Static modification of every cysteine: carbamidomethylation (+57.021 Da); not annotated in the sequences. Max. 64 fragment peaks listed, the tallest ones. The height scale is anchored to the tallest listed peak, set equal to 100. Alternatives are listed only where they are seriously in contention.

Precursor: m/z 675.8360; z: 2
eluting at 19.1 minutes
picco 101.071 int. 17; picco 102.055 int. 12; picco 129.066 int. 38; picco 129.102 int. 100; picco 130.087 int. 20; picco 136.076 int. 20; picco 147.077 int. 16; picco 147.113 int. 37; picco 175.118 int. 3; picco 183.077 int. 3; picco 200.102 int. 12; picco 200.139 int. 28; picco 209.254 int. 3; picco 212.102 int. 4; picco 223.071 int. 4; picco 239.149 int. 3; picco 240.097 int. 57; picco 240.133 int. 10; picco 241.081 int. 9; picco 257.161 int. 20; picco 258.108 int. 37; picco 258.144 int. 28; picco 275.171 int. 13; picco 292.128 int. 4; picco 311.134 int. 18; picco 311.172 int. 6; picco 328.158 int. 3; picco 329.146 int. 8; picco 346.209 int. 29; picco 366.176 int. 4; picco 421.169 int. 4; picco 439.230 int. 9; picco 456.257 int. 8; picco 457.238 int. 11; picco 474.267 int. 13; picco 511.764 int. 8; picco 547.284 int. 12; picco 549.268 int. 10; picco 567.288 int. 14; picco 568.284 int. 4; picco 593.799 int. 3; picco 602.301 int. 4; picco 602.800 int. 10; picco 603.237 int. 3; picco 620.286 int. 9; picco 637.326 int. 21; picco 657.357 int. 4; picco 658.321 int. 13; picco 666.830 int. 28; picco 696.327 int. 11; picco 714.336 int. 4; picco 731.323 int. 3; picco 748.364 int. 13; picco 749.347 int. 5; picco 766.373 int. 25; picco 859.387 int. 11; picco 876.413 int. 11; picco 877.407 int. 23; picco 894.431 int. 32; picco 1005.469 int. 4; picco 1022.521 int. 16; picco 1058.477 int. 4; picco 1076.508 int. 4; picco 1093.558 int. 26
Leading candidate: EQAKQEYQAQK [confident, 99%]
Mods: none; Molecular formula: C57H91N17O21; Calculated mass: 1349.6575 Da; Mass error: -0.1 ppm; Share of listed intensity explained: 86%; Bond coverage: 9 of 10; From protein: Small ribosomal subunit protein mS27 (MRPS27, Q92552); Location: 398-408; Species: Homo sapiens; Neutral mass: 1349.657 Da; Order not shown by the fragments: E1-Q2
Assignments:
picco 101.071 int. 17 [Q immonium]; picco 102.055 int. 12 [a1]; picco 129.066 int. 38 [unassigned]; picco 129.102 int. 100 [y1-H2O]; picco 130.087 int. 20 [y1-NH3]; picco 136.076 int. 20 [Y immonium]; picco 147.077 int. 16 [unassigned]; picco 147.113 int. 37 [y1]; picco 175.118 int. 3 [unassigned]; picco 183.077 int. 3 [unassigned]; picco 200.102 int. 12 [internal-QA]; picco 200.139 int. 28 [internal-AK]; picco 209.254 int. 3 [unassigned]; picco 212.102 int. 4 [unassigned]; picco 223.071 int. 4 [unassigned]; picco 239.149 int. 3 [unassigned]; picco 240.097 int. 57 [b2-H2O]; picco 240.133 int. 10 [unassigned]; picco 241.081 int. 9 [b2-NH3]; picco 257.161 int. 20 [y2-H2O]; picco 258.108 int. 37 [b2]; picco 258.144 int. 28 [y2-NH3]; picco 275.171 int. 13 [y2]; picco 292.128 int. 4 [internal-YQ]; picco 311.134 int. 18 [b3-H2O]; picco 311.172 int. 6 [unassigned]; picco 328.158 int. 3 [internal-QAQ]; picco 329.146 int. 8 [b3]; picco 346.209 int. 29 [y3]; picco 366.176 int. 4 [unassigned]; picco 421.169 int. 4 [internal-QEY]; picco 439.230 int. 9 [b4-H2O]; picco 456.257 int. 8 [y4-H2O]; picco 457.238 int. 11 [b4]; picco 474.267 int. 13 [y4]; picco 511.764 int. 8 [y8²⁺]; picco 547.284 int. 12 [y9²⁺]; picco 549.268 int. 10 [internal-KQEY]; picco 567.288 int. 14 [b5-H2O]; picco 568.284 int. 4 [unassigned]; picco 593.799 int. 3 [unassigned]; picco 602.301 int. 4 [y10-H2O²⁺]; picco 602.800 int. 10 [y10-NH3²⁺]; picco 603.237 int. 3 [unassigned]; picco 620.286 int. 9 [unassigned]; picco 637.326 int. 21 [y5]; picco 657.357 int. 4 [unassigned]; picco 658.321 int. 13 [unassigned]; picco 666.830 int. 28 [prec-H2O²⁺]; picco 696.327 int. 11 [b6-H2O]; picco 714.336 int. 4 [b6]; picco 731.323 int. 3 [unassigned]; picco 748.364 int. 13 [y6-H2O]; picco 749.347 int. 5 [y6-NH3]; picco 766.373 int. 25 [y6]; picco 859.387 int. 11 [b7-H2O]; picco 876.413 int. 11 [y7-H2O]; picco 877.407 int. 23 [b7]; picco 894.431 int. 32 [y7]; picco 1005.469 int. 4 [b8]; picco 1022.521 int. 16 [y8]; picco 1058.477 int. 4 [b9-H2O]; picco 1076.508 int. 4 [b9]; picco 1093.558 int. 26 [y9]

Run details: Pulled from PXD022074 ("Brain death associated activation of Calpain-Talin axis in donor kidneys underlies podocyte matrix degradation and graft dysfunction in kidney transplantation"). Taxon: Homo sapiens. Recorded for this sample: run type: fraction series; material: kidney cortex biopsy, pooled; fraction: gel slice 15. Enzyme: trypsin. The instrument used was Q Exactive HF.